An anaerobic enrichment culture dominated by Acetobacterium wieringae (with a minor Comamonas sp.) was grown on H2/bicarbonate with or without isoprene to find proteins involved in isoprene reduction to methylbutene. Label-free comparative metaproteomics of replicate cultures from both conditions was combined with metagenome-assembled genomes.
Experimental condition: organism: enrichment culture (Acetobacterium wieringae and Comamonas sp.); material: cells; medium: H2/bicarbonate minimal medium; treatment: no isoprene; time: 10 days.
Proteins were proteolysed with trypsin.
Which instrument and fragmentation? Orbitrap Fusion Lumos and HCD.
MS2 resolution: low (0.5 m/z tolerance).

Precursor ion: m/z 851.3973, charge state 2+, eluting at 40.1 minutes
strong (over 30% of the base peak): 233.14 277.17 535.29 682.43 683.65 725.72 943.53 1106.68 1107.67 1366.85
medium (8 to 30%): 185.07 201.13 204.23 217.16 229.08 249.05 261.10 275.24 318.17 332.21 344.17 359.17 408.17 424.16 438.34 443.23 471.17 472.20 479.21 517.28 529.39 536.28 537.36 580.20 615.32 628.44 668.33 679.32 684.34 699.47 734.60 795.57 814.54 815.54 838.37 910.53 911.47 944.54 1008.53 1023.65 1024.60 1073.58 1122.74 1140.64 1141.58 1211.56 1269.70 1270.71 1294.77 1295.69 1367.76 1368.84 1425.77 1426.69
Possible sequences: {"M[Oxidation]EMGDVIDIFPYAGK": "80%", "MEM[Oxidation]GDVIDIFPYAGK": "20%"}
The site of the modification is ambiguous.
Fragment ions (top candidate):
- 204.23: y2
- 275.24: y3
- 438.34: y4
- 535.29: y5
- 682.43: y6
- 795.57: y7
- 910.53: y8
- 1023.65: y9
- 1122.74: y10
- 1294.77: y12
- 1425.77: y13
- 277.17: b2
- 408.17: b3
- 580.20: b5
- 679.32: b6
- 517.28: y5-H2O
- 536.28: y5 isotope
- 911.47: y8 isotope
- 1024.60: y9 isotope
- 1295.69: y12 isotope
- 1426.69: y13 isotope